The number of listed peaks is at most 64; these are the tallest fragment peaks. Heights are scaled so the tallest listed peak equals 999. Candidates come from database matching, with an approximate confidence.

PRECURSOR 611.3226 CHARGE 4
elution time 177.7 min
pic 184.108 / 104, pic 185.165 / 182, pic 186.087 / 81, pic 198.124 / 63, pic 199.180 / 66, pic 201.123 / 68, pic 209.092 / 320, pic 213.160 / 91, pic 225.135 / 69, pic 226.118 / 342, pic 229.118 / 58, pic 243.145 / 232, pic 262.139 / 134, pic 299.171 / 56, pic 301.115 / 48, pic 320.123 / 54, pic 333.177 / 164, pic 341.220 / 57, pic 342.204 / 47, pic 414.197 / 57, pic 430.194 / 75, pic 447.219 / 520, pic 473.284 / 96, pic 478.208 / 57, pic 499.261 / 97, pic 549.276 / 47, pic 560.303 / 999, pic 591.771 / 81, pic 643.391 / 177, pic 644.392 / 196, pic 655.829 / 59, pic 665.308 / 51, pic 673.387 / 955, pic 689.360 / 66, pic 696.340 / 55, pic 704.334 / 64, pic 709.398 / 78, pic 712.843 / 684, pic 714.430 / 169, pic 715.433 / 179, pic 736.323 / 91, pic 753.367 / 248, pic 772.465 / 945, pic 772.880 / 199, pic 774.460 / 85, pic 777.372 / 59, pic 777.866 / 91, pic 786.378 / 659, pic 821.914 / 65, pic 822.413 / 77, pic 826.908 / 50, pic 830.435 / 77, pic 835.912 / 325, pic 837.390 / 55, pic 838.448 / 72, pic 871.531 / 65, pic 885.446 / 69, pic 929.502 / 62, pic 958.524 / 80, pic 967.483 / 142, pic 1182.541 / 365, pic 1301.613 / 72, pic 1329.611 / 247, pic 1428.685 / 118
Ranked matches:
1. NKPTFTPHLDTGDFVIVVNAEK - 85%
2. NKPTFTPHLDTGDFVVIVNAEK - 5%
The order of two neighbouring residues is in doubt.
Modifications: none; Elemental formula: C111H172N28O34; Calculated mass: 2441.2591 Da; Explained intensity: 43%; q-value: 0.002; Measured neutral mass: 2441.261 Da; Residues whose order the peaks leave open: N1-K2, P3-T6, P7-D13, I16-V17, V18-K22
Fragment matches (first sequence): 560.303 (y5), 712.843 (b13 2+), 786.378 (b14 2+), 447.219 (internal-PTFT), 226.118 (b2-NH3), 835.912 (b15 2+), 243.145 (b2), 185.165 (internal-VI-CO), 777.866 (b14-NH3 2+), 213.160 (internal-VI), 186.087 (internal-NA), 225.135 (b2-H2O), 201.123 (internal-LD-CO), 689.360 (b6), 871.531 (y8), 704.334 (b13-NH3 2+), 777.372 (b14-H2O 2+), 229.118 (internal-LD), 414.197 (internal-VNAE), 320.123 (internal-GDF), 826.908 (b15-H2O 2+)

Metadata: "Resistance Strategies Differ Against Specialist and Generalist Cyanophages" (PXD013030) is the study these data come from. Sample conditions: organism: Synechococcus; treatment: cyanophage infection. The digesting enzyme was trypsin. Setup: Q Exactive, HCD.